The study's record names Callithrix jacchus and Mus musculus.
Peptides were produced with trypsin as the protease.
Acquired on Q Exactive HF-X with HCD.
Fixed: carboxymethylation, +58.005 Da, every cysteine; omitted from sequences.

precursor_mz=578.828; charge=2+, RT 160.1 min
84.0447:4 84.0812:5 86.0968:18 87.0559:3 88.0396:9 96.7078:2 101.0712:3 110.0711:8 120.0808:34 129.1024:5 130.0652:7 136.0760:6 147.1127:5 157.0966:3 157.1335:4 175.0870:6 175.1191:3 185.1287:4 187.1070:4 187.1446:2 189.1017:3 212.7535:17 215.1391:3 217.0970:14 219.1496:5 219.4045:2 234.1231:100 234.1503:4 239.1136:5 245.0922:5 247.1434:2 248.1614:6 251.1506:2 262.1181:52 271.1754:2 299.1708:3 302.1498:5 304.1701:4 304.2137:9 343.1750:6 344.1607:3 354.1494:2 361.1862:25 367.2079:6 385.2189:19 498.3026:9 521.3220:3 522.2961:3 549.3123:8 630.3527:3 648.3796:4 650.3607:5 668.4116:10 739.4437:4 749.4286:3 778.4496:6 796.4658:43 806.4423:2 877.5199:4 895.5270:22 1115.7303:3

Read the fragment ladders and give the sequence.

In neutral form, the 2+ precursor at m/z 578.828 has a mass of 1155.641 Da.

Reading from the C-terminal end, the y series starts at water plus a proton (19.018):
y1 147.1127: +128.0949 = K
y2 248.1614: +101.0487 = T
y3 385.2189: +137.0575 = H
y4 498.3026: +113.0837 = L/I
y6 668.4116: +170.1090 = a gap that may be A + V, or G + L/I (this step gives no order)
y7 739.4437: +71.0321 = A
y8 796.4658: +57.0221 = G
y9 895.5270: +99.0612 = V
Intact peptide (MH+) less the final y ion: 261.12 = a gap that may be F + N (this step gives no order)

b series, N-terminal residue first, counted from a proton (1.007):
b2 262.1181: +261.1108 = a gap that may be F + N (this step gives no order)
b3 361.1862: +99.0681 = V

Putting the steps together: [gap 261.1108]VGA[gap 170.1090]LHTK. This is not a full sequence. L stands for leucine or isoleucine, which have the same mass.

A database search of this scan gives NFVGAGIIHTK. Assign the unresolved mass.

261.1108 Da is NF, whose residues add up to 261.111.
170.1090 Da is GI, whose residues add up to 170.106.
Peptide mass: 1155.640 Da (calculated).

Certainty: 99%
Explained peaks: 147.1127 is y1 +K, 248.1614 is y2 +T, 385.2189 is y3 +H, 498.3026 is y4 +I, 668.4116 is y6 +GI, 739.4437 is y7 +A, 796.4658 is y8 +G, 895.5270 is y9 +V, 262.1181 is b2 +NF, 361.1862 is b3 +V, 129.1024 is y1-H2O, 367.2079 is y3-H2O, 778.4496 is y8-H2O, 877.5199 is y9-H2O, 245.0922 is b2-NH3, 343.1750 is b3-H2O, 344.1607 is b3-NH3, 87.0559 is a1, 234.1231 is a2, 157.0966 is VG internal, 219.1496 is FV-CO internal, 239.1136 is HT internal, 247.1434 is FV internal, 251.1506 is IH internal, 299.1708 is GAGI internal, 84.0812 is immonium K-NH3, 86.0968 is immonium L/I, 110.0711 is immonium H, 120.0808 is immonium F